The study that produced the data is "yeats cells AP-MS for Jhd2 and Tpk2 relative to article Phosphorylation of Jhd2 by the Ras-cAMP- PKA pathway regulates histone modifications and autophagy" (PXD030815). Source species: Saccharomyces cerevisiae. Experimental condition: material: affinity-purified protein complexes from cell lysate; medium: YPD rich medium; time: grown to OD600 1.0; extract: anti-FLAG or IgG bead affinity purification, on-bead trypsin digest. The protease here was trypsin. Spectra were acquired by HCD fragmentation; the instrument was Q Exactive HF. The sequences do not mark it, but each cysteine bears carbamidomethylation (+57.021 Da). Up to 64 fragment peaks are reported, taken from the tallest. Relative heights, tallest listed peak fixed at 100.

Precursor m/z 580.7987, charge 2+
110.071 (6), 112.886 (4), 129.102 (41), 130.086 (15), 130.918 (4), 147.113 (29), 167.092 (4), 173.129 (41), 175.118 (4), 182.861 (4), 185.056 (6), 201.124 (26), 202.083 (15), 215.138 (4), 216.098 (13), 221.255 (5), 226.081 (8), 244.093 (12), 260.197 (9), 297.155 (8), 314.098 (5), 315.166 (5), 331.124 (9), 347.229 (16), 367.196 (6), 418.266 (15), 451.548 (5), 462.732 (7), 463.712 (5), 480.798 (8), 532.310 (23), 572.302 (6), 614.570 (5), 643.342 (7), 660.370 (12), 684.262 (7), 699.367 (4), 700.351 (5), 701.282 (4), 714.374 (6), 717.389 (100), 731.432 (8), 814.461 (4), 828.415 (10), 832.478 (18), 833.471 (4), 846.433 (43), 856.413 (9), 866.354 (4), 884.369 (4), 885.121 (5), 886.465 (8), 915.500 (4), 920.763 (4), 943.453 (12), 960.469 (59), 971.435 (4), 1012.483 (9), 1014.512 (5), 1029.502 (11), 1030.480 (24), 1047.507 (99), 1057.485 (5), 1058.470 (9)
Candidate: ISNEGQNASIK
Match probability: 0.99
Runners-up: none
Theoretical neutral mass: 1159.5833 Da | Precursor error: -0.4 ppm | Share of listed intensity explained: 76% | Bond coverage: 10 of 10 | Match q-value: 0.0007 | Source protein: Fructose-bisphosphate aldolase (FBA1, P14540) | Observed mass: 1159.583 Da
Explained peaks: 129.10 [y1-H2O+], 130.09 [y1-NH3+], 147.11 [y1+], 173.13 [a2+], 201.12 [b2+], 202.08 [int(SN)], 216.10 [int(NE-CO)], 226.08 [int(NE-H2O)], 244.09 [int(NE)], 260.20 [y2+], 297.16 [b3-H2O+], 315.17 [b3+], 331.12 [int(SNE)], 347.23 [y3+], 418.27 [y4+], 532.31 [y5+], 643.34 [y6-NH3+], 660.37 [y6+], 717.39 [y7+], 828.42 [y8-H2O+], 846.43 [y8+], 884.37 [b9-NH3+], 943.45 [y9-NH3+], 960.47 [y9+], 1029.50 [y10-H2O+], 1030.48 [y10-NH3+], 1047.51 [y10+]